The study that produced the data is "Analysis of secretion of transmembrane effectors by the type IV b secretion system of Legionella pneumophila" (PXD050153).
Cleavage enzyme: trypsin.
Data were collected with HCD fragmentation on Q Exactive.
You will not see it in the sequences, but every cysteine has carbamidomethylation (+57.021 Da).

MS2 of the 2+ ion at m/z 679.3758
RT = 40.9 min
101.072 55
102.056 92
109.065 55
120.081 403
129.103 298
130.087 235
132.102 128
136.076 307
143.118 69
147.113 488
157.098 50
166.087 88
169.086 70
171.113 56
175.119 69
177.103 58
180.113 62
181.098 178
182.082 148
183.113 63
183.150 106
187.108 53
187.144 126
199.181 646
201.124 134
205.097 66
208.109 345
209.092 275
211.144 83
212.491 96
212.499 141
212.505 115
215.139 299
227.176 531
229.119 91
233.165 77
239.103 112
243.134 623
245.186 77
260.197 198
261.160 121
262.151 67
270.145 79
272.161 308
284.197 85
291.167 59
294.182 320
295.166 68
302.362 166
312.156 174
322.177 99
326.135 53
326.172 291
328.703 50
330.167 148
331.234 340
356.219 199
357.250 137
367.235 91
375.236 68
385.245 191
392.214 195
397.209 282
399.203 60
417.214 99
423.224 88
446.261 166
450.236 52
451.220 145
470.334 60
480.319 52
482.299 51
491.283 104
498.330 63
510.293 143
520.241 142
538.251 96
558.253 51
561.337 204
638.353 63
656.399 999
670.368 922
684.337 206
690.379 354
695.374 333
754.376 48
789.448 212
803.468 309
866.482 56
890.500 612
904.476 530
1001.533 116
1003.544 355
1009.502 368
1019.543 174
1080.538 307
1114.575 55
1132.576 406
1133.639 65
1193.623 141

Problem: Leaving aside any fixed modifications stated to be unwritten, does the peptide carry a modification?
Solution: No, none to report.

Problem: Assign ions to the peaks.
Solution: 101.072 (a1) | 102.056 (imm. E) | 120.081 (imm. F) | 129.103 (y1-H2O) | 130.087 (y1-NH3) | 147.113 (y1) | 208.109 (b2-H2O) | 209.092 (b2-NH3) | 260.197 (y2) | 312.156 (int. LES-H2O) | 322.177 (b3-NH3) | 326.172 (int. PLD) | 328.703 (y6^2) | 330.167 (int. LES) | 331.234 (y3) | 397.209 (int. PLDA) | 446.261 (y4) | 450.236 (b4-H2O) | 451.220 (b4-NH3) | 510.293 (int. PLDAL) | 538.251 (b5-NH3) | 656.399 (y6) | 670.368 (prec-H2O^2) | 684.337 (b6-H2O) | 803.468 (y7) | 890.500 (y8) | 1001.533 (y9-H2O) | 1009.502 (b9-H2O) | 1019.543 (y9) | 1080.538 (b10-H2O) | 1193.623 (b11-H2O)

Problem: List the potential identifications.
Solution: QPLESFPLDALK (99%)

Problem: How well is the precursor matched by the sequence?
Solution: The computed m/z is 679.3717; the error is therefore +6.0 ppm.

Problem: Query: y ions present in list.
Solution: y1, y2, y3, y4, y6, y7, y8 and y9.